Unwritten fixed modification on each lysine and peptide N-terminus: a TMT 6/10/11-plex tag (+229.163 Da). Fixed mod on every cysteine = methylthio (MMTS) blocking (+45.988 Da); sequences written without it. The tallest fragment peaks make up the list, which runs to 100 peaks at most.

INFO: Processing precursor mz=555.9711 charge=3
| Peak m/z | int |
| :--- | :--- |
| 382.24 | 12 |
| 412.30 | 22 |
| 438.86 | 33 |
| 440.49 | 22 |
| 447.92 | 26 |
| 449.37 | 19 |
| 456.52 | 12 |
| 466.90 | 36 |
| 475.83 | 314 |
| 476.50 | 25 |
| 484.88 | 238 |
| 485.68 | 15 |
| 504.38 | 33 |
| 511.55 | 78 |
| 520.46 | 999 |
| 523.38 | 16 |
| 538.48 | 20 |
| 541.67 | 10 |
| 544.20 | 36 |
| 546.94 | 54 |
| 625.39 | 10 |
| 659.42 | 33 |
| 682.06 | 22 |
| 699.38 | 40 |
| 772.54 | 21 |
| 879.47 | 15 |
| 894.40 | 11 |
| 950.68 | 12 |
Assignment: DAYTTLLNQLER (strong)
Mods: only the fixed ones
Precursor error: -1.3 ppm
Share of listed intensity explained: 20%
Cleavages seen: 4 of 11
From protein: Probable ATP-dependent RNA helicase DDX60 (DDX60, Q8IY21)
Taxon: Homo sapiens
Order taken from the database: D1-Y3, T4-L6, N8-L10, E11-R12
Peak assignments: 659.42 [y_5], 772.54 [y_6], 544.20 [y_9(2+)], 447.92 [b_6(2+)], 504.38 [b_7(2+)], 682.06 [b_10(2+)], 484.88 [y_8-H2O(2+)], 438.86 [b_6-H2O(2+)]

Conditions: In terms of species, the sample is from Homo sapiens. Proteins were subjected to digestion with trypsin. Data were collected with CID fragmentation on Orbitrap Fusion Lumos. Expect fragment mass errors of up to 0.5 m/z.